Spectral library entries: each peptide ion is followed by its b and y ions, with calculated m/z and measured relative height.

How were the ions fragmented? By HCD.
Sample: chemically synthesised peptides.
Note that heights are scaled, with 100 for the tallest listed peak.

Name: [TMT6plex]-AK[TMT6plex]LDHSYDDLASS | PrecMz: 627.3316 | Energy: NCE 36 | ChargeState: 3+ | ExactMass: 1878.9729
Mass                relative abundance  assignment
-----------------------------------------------------------
106.05              9.7                 y1
193.08              25.8                y2
301.21              3.2                 b1
443.79              54.8                b4++
512.32              30.6                b5++
555.84              22.6                b6++
637.37              4.8                 b7++
694.88              16.1                b8++
752.40              100.0               b9++
808.94              11.3                b10++
844.46              3.2                 b11++
886.58              8.1                 b4

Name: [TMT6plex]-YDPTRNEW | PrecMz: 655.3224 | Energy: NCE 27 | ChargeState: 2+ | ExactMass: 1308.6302
Mass                relative abundance  assignment
-----------------------------------------------------------
205.10              2.0                 y1
393.23              4.0                 b1
431.73              6.0                 b5++
488.76              3.0                 b6++
508.26              94.0                b2
553.28              21.0                b7++
706.36              4.0                 b4
802.38              100.0               y6
917.41              4.0                 y7

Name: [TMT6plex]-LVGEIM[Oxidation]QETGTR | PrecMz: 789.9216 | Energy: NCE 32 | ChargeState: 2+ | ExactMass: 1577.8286
Mass                relative abundance  assignment
-----------------------------------------------------------
175.12              28.0                y1
276.17              3.0                 y2
333.19              16.0                y3
343.25              100.0               b1
434.24              45.0                y4
442.32              62.0                b2
499.34              12.0                b3
563.28              6.0                 y5
618.80              1.0                 y11++
628.39              55.0                b4
691.34              12.0                y6
741.47              39.0                b5
838.37              4.0                 y7
888.51              14.0                b6
951.46              6.0                 y8
1080.50             3.0                 y9
1137.52             20.0                y10
1145.61             11.0                b8
1236.59             21.0                y11
1246.66             3.0                 b9
1303.68             2.0                 b10
1404.72             5.0                 b11

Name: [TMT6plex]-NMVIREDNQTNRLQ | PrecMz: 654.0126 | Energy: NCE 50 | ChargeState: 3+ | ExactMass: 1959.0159
Mass                relative abundance  assignment
-----------------------------------------------------------
147.08              27.0                y1
260.16              7.0                 y2
344.21              96.0                b1
416.26              5.0                 y3
422.26              4.0                 b5++
475.25              100.0               b2
486.78              2.0                 b6++
530.30              6.0                 y4
544.29              28.0                b7++
574.32              61.0                b3
601.31              13.0                b8++
631.35              9.0                 y5
665.34              2.0                 b9++
687.41              14.0                b4
693.86              2.0                 y11++
759.41              3.0                 y6
772.89              3.0                 b11++
873.45              10.0                y7
988.48              3.0                 y8
1087.58             2.0                 b7
1117.52             2.0                 y9

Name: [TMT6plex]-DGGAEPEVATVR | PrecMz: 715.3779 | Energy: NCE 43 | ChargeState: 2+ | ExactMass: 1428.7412
Mass                relative abundance  assignment
-----------------------------------------------------------
175.12              98.0                y1
274.19              13.0                y2
345.20              90.0                b1
375.24              9.0                 y3
402.22              7.0                 b2
446.27              12.0                y4
459.24              21.0                b3
530.28              40.0                b4
545.34              33.0                y5
659.32              100.0               b5
674.38              3.0                 y6
756.37              5.0                 b6
771.44              50.0                y7
885.42              53.0                b7
900.48              3.0                 y8
971.52              2.0                 y9
984.48              9.0                 b8
1028.54             2.0                 y10
1055.52             4.0                 b9
1085.56             39.0                y11
1156.57             2.0                 b10

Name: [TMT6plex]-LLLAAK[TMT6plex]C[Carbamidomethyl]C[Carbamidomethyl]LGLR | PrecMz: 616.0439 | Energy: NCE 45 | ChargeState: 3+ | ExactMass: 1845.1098
Mass                relative abundance  assignment
-----------------------------------------------------------
175.12              77.0                y1
288.20              6.0                 y2
343.25              100.0               b1
345.22              15.0                y3
456.34              85.0                b2
458.31              14.0                y4
534.88              34.0                b6++
568.32              2.0                 y7++
569.42              54.0                b3
603.84              5.0                 y8++
614.90              12.0                b7++
618.34              14.0                y5
639.35              8.0                 y9++
640.46              41.0                b4
694.91              12.0                b8++
695.90              14.0                y10++
711.50              21.0                b5
751.45              4.0                 b9++
752.44              14.0                y11++
778.37              20.0                y6
779.96              6.0                 b10++
836.51              3.0                 b11++
1135.63             5.0                 y7
1206.66             10.0                y8
1277.70             16.0                y9
1390.79             8.0                 y10

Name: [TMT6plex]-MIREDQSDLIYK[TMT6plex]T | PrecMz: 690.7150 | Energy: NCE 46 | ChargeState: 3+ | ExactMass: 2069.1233
Mass                relative abundance  assignment
-----------------------------------------------------------
120.07              1.0                 y1
315.70              13.0                b3++
361.21              38.0                b1
380.22              7.0                 b4++
437.74              55.0                b5++
474.29              31.0                b2
477.32              26.0                y2
501.77              5.0                 b6++
545.28              5.0                 b7++
602.80              100.0               b8++
630.40              3.0                 b3
640.39              26.0                y3
659.34              9.0                 b9++
715.88              3.0                 b10++
753.47              7.0                 y4
759.44              3.0                 b4
866.55              4.0                 y5
874.47              17.0                b5
1204.58             30.0                b8
1317.67             3.0                 b9